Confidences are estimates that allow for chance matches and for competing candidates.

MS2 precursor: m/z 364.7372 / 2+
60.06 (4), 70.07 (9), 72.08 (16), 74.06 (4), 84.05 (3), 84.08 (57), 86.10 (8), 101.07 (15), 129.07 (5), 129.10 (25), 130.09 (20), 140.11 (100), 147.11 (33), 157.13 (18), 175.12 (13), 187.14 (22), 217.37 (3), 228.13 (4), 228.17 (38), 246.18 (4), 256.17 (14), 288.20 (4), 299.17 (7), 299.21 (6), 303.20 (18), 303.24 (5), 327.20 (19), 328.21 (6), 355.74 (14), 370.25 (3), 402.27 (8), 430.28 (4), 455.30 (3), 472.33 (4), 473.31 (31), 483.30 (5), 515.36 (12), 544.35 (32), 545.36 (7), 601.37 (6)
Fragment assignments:
147.11	y1
246.18	y2
303.20	y3
402.27	y4
473.31	y5
544.35	y6
256.17	b2
327.20	b3
483.30	b5
129.10	y1-H2O
130.09	y1-NH3
157.13	a1
228.17	a2
299.21	a3
455.30	a5
228.13	AVG internal
299.17	AAVG internal
72.08	immonium V
84.08	immonium K-NH3
Peptide matches: {"K(+56.03)AAVGVK": 0.85, "(+56.03)-KAAVGVK": 0.05}
Modified residues: propionylation on K1; Calculated mass: 727.4592 Da; Mass error: +0.9 ppm; Share of listed intensity explained: 59%; Bond coverage: 6 of 6; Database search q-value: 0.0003

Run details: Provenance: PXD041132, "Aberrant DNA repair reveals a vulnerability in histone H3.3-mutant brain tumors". The sample comes from Homo sapiens. Sample details: strain: U2OS; material: cells (histone gel bands from total extract). Peptides were generated by digestion with trypsin. Fragmentation: HCD; instrument: Q Exactive HF.